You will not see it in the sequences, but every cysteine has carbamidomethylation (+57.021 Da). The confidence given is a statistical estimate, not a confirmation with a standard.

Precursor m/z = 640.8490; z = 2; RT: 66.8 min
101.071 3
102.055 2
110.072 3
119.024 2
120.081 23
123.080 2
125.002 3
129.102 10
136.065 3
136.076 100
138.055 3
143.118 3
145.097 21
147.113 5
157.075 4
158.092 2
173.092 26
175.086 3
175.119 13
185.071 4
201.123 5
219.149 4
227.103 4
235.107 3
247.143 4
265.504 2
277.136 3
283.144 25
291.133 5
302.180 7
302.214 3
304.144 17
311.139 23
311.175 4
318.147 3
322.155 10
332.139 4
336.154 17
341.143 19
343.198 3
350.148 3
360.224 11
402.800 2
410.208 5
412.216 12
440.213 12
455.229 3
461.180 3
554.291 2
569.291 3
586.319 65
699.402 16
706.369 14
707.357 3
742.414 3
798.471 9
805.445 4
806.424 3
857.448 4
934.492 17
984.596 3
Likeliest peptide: TAYFVIPENVK (almost certain, 99%)
Modified residues: none
Explained intensity: 69%
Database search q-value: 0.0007
From protein: Uncharacterized protein (PTTT1_LOCUS38479, A0A8J9TTM0)
Residues: 1-11
Taxon: Phaeodactylum tricornutum
Residues the ladder does not order: T1-A2, P7-E8, N9-V10
Peak annotations: E immonium 102.06, F immonium 120.08, y_1-H2O 129.10, Y immonium 136.08, a_2 145.10, y_1 147.11, b_2 173.09, internal FV-CO 219.15, internal PE 227.10, internal AY 235.11, internal FV 247.14, internal YF-CO 283.14, internal YF 311.14, b_3-H2O 318.15, b_3 336.15, internal PEN 341.14, y_3-NH3 343.20, y_3 360.22, internal YFV 410.21, internal PENV 440.21, y_5-NH3 569.29, y_5 586.32, y_6 699.40, y_7 798.47

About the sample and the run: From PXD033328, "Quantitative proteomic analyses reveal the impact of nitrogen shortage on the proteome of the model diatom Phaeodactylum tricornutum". The origin of the sample is Phaeodactylum tricornutum. Sample details: strain: Pt1 CCMP2561; material: cells; time: 7 days. Protease used: trypsin. Measured on Q Exactive HF (HCD).